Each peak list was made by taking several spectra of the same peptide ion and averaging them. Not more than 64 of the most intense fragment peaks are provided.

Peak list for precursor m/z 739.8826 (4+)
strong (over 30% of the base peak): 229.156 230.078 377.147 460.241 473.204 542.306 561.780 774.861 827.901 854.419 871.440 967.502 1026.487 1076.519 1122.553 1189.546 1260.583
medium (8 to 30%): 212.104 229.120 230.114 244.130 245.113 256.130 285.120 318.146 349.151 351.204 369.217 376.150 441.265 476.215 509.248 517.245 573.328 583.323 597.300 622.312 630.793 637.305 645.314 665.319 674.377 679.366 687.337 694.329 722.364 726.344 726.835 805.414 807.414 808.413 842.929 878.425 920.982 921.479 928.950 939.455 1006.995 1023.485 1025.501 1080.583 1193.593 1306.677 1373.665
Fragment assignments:
318.146: PGY internal
460.241: y4
509.248: b5
561.780: y10²⁺
573.328: y5
597.300: b12²⁺
637.305: b6
674.377: y6
694.329: b7
805.414: y7
807.414: b8
1023.485: b10
1025.501: y9
1122.553: y10
1193.593: b12
1306.677: b13
Best candidate: GHSNIQGLTDLGLLSQSLPGYMTLPSEK
Conf.: fairly high, 90%
Alternatives: none in contention
Mods: none; Intensity explained: 24%; Source protein: Formate dehydrogenase-O major subunit (fdoG, P32176)

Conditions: Sample organism: Escherichia coli. MS/MS fragmentation: HCD.